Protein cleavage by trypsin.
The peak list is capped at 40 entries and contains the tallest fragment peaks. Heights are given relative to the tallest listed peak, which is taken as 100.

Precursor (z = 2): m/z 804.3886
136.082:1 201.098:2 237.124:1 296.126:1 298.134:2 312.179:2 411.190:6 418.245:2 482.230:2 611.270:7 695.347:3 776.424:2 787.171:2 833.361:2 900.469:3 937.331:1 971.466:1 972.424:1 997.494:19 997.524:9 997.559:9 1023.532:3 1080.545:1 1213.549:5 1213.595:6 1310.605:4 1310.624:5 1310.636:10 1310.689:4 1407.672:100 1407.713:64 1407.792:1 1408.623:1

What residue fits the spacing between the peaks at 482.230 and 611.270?
Gap: 129.040 | Match: glutamate (E) | Residue mass: 129.043

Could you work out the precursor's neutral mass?
By the relation M = (m/z − 1.00728) × 2, M is 1606.763 Da.

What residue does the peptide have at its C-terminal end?
Arginine, written R.

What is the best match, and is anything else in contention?
AEPPSEPTYAQYVR
ID confidence: 0.99

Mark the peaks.
298.13,b3
411.19,internal EPPS
482.23,b5
611.27,b6
695.35,y12-H2O++
900.47,y7
972.42,b9
997.52,y8
1213.60,y10
1310.64,y11
1407.67,y12

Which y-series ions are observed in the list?
y7, y8, y10, y11 and y12.

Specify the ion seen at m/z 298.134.
Assignment for m/z 298.134: b3, i.e. the first 3 residues (AEP), charge 1+.

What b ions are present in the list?
b3, b5, b6 and b9.